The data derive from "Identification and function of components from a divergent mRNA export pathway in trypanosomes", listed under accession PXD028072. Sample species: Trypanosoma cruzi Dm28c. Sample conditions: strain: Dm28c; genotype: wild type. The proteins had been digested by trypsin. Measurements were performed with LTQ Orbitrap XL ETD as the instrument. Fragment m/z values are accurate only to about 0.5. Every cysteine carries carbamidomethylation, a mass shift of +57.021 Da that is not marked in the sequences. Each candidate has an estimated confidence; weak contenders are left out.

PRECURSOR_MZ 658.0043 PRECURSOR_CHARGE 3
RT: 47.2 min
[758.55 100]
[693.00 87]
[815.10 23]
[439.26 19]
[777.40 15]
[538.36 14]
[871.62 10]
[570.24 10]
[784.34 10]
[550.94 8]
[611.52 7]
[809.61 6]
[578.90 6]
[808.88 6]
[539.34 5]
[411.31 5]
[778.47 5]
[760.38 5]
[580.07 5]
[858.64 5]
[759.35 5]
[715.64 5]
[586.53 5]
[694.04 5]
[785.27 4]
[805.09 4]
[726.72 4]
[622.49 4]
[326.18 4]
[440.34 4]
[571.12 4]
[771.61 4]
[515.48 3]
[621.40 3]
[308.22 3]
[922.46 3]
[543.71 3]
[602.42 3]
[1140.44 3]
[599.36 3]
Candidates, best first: {"ETLLMVNAAAM[+15.9949]AHQTLNK": "90%"}
Molecular formula: C83H142N24O27S2
Mass error: -0.4 ppm
Explained intensity: 68%
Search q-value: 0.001
From protein: Short-chain dehydrogenase (TCDM_14510, V5B6S6)
Location: 244-261
Taxon: Trypanosoma cruzi
Measured neutral mass: 1970.991 Da
Fragment matches:
326.18 b3-18
439.26 b4-18
440.34 b4-18 iso1
515.48 y9^2+
550.94 y10^2+
570.24 b5-18
571.12 b5-18 iso1
586.53 y11^2+
693.00 y13^2+
758.55 y14^2+
784.34 b7-17
785.27 b7-17 iso1
815.10 y15^2+
871.62 y16^2+